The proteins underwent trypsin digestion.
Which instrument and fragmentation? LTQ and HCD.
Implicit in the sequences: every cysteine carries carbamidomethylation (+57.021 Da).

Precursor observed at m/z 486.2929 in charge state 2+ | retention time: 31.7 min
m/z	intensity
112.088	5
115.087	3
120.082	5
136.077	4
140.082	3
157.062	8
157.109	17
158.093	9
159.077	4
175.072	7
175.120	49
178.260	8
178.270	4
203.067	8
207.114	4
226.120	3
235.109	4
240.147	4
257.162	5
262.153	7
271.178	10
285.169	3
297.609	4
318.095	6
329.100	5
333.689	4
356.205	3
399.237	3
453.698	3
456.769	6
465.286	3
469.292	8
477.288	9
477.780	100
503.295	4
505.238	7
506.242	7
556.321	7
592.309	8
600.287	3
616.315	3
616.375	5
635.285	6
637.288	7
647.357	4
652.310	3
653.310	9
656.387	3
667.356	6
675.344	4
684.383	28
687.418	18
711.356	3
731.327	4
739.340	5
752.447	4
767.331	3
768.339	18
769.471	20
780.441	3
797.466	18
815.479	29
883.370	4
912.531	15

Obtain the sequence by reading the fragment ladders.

The uncharged mass of the precursor at m/z 486.2929 (2+) is 970.571 Da.

y series | from C-terminus | start H2O + H+ (19.018):
y1 175.120: +156.102 = R
y? 503.295: +328.175 = residues not identified by this step
y? 616.375: +113.080 = L/I
y? 687.418: +71.043 = A
y? 815.479: +128.061 = Q
The whole peptide (MH+) lies 156.10 above the last y ion, matching R

Here is the b series, read from the N-terminus and starting from a proton (1.007):
b2 285.169: +284.162 = possibly Q + R (order not shown)
b3 356.205: +71.036 = A
b4 469.292: +113.087 = L/I
b5 556.321: +87.029 = S
b6 684.383: +128.062 = Q
b7 797.466: +113.083 = L/I
Mass difference, last b ion to MH+ minus H2O: 156.10 = R

Spectrum assigned to RQAISQIR (calc. 970.567 Da). These steps cannot tell L from I.

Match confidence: 99%
Peak labels: R-NH3 immonium 112.088; y1-H2O+ 157.109; y1-NH3+ 158.093; y1+ 175.120; y2-NH3+ 271.178; b2+ 285.169; b6-H2O++ 333.689; b3+ 356.205; b7++ 399.237; b4+ 469.292; precursor-H2O++ 477.288; precursor-NH3++ 477.780; y4+ 503.295; b5+ 556.321; y5+ 616.375; a6+ 656.387; b6-NH3+ 667.356; b6+ 684.383; y6+ 687.418; a7+ 769.471; b7-NH3+ 780.441; b7+ 797.466; y7+ 815.479
Probably co-isolated: SDDFNESR, 2+, precursor 485.20. Ions: b2+ 203.067; y2+ 262.153; b3+ 318.095; y4+ 505.238; y5+ 652.310; y6+ 767.331